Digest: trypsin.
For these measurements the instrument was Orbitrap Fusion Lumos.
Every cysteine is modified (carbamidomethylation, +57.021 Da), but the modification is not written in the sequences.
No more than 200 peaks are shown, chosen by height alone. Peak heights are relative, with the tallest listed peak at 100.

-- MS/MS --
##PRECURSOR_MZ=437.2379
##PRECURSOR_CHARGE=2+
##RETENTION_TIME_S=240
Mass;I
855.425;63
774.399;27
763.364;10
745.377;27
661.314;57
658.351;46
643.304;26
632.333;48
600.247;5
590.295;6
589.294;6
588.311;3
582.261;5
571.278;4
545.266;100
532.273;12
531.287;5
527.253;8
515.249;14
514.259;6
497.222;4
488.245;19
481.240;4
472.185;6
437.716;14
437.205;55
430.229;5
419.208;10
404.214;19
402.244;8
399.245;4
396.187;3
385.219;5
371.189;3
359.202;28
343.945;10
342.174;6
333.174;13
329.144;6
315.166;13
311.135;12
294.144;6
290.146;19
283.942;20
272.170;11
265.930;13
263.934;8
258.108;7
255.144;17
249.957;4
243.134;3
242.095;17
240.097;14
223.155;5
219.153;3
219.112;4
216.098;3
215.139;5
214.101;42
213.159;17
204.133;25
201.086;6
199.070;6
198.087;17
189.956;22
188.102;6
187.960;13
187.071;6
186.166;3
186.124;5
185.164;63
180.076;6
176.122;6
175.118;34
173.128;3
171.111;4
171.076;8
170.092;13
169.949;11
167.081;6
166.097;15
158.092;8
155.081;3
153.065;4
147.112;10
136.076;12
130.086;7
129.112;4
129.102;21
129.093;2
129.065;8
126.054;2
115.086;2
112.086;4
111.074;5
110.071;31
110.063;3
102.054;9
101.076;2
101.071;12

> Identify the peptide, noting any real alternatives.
{"VLEQAEGK": 0.99}

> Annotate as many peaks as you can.
imm Q = 101.071; imm E = 102.054; y1-H2O = 129.102; y1-NH3 = 130.086; y1 = 147.112; a2 = 185.164; y2-H2O = 186.124; a2 isotope = 186.166; y2 = 204.133; b2 = 213.159; internal-AEG-H2O = 240.097; internal-AEG = 258.108; internal-EQA-H2O = 311.135; y3-H2O = 315.166; internal-EQA = 329.144; y3 = 333.174; internal-LEQ = 371.189; y4 = 404.214; y5-H2O = 514.259; y5-NH3 = 515.249; y5 = 532.273; y6-H2O = 643.304; y6 = 661.314; y7 = 774.399
Apparently also in the isolation window: QSLGESPR, charge 2, m/z 437.22; its peaks: y1 = 175.118; b2 = 216.098; y2 = 272.170; y3 = 359.202; y4 = 488.245; y5 = 545.266; y6 = 658.351; y7 = 745.377